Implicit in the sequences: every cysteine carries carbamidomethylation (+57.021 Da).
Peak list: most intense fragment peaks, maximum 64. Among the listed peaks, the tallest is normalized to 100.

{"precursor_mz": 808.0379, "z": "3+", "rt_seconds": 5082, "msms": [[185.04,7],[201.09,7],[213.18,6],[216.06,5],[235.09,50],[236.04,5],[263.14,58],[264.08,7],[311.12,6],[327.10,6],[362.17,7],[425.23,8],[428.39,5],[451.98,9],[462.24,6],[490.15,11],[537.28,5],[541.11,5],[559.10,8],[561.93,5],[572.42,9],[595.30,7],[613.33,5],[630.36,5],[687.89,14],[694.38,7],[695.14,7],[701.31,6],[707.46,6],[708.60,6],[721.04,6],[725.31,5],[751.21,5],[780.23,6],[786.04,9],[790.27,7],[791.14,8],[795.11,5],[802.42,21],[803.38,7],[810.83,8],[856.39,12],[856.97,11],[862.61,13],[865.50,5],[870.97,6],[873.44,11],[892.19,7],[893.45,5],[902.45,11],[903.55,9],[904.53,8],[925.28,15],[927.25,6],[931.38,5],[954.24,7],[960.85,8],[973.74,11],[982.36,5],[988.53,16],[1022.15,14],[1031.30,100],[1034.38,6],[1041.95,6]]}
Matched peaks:
  235.09 a2
  263.14 b2
  362.17 b3
  425.23 y3
  572.42 y4
  613.33 b6-H2O
  687.89 y18³⁺
  701.31 y5
  802.42 y6
  803.38 y6 M+1
  810.83 b15²⁺
  856.39 y7-NH3
  873.44 y7
  925.28 y16²⁺
  988.53 y8
  1022.15 y18-H2O²⁺
  1031.30 y18²⁺
Peptide: VYVPDGGYSYMTTDATEFLHR, almost certain, 99%
Elemental formula: C109H156N26O35S | Monoisotopic mass: 2421.0947 Da | Matched intensity: 53% | Bonds covered: 9 of 20 | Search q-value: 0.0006 | Observed mass: 2421.092 Da | Cleavage: one end was not made by the enzyme | Order not shown by the fragments: V1-Y2, P4-D5, G6-T13, L19-R21

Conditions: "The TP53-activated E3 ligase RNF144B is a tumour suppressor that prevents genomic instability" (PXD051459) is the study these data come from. The sample analysed here came from Mus musculus. The study asks which proteins the TP53 target E3 ubiquitin ligase RNF144B controls during suppression of transformation. Oncogene-expressing (E1A and HRas G12V) mouse embryonic fibroblasts carrying a control shRNA against Renilla luciferase or an shRNA against Rnf144b were compared by label-free steady-state proteomics in three biological replicates each. Conditions of this sample: material: oncogene-expressing (E1A, HRas G12V) mouse embryonic fibroblasts; genotype: Rnf144b knockdown (shRNA); medium: DMEM with 10% FBS. The proteins had been digested by trypsin. Instrument used: Orbitrap Eclipse. Fragmentation used: HCD. The fragment scans are low resolution (about ±0.5 m/z).